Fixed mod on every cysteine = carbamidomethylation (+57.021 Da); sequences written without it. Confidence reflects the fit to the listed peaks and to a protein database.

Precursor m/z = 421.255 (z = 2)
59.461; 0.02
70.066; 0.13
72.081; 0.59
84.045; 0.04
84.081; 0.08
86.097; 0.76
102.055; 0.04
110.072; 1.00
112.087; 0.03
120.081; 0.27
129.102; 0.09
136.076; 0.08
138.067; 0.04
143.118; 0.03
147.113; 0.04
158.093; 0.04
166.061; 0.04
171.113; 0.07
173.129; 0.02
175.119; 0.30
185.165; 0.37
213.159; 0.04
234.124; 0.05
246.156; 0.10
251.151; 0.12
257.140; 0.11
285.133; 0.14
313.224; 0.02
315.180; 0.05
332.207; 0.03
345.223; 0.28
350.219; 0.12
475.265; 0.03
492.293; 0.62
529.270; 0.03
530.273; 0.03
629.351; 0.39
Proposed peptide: VLHFGIR [very high, 98%]
Calculated mass: 840.4970 Da | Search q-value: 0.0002 | Measured neutral mass: 840.495 Da | Order not fixed by the main ion series: V1-L2, G5-I6
Ions assigned:
* 72.08 = immonium V
* 86.10 = immonium L/I
* 110.07 = immonium H
* 112.09 = immonium R-NH3
* 120.08 = immonium F
* 143.12 = internal GI-CO
* 158.09 = y1-NH3
* 171.11 = internal GI
* 175.12 = y1
* 185.17 = a2
* 213.16 = b2
* 251.15 = internal LH
* 257.14 = internal HF-CO
* 285.13 = internal HF
* 315.18 = y5++
* 332.21 = b3-H2O
* 345.22 = y3
* 350.22 = b3
* 475.27 = y4-NH3
* 492.29 = y4
* 629.35 = y5

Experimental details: This sample is of Microbacterium sp. origin. The sample: strain: HG3. Cleavage enzyme: trypsin. For these measurements the instrument was Q Exactive HF.